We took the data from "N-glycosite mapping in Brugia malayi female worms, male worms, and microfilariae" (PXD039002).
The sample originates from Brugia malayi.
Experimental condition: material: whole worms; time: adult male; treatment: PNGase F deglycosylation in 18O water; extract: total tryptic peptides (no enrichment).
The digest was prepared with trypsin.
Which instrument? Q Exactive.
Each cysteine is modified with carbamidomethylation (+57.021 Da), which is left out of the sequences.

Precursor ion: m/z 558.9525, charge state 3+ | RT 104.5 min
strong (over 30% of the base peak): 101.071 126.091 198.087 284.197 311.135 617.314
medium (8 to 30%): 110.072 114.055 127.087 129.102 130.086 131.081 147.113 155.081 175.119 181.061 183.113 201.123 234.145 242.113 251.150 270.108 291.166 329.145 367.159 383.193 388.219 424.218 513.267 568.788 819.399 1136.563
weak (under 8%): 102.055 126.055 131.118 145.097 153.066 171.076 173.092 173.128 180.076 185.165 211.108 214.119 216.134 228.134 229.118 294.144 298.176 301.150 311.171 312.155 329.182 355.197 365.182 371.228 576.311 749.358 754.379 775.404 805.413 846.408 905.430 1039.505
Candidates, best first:
- [Acetyl]-AQSIPPGDIHTQPGSK (0.99)
PTMs: acetylation on the N-terminus; Calculated monoisotopic mass: 1673.8373 Da; Share of listed intensity explained: 53%; Cleavages seen: 9 of 15; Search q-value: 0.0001; Precursor neutral mass: 1673.836 Da; Residues the ladder does not order: I4-P5, P6-I9, H10-Q12
Peak labels:
* 101.071 = imm. Q
* 110.072 = imm. H
* 114.055 = b1
* 127.087 = internal PG-CO
* 129.102 = y1-H2O
* 130.086 = y1-NH3
* 147.113 = y1
* 155.081 = internal PG
* 173.128 = internal SI-CO
* 183.113 = internal SI-H2O
* 201.123 = internal SI
* 214.119 = a2
* 216.134 = y2-H2O
* 229.118 = internal DI
* 234.145 = y2
* 242.113 = b2
* 251.150 = internal IH
* 270.108 = internal PGD
* 291.166 = y3
* 298.176 = internal SIP
* 301.150 = a3
* 311.135 = b3-H2O
* 311.171 = internal QSI-H2O
* 329.145 = b3
* 329.182 = internal QSI
* 367.159 = internal PPGD
* 383.193 = internal PGDI
* 388.219 = y4
* 424.218 = b4-H2O
* 568.788 = y11 2+
* 754.379 = y7
* 1136.563 = y11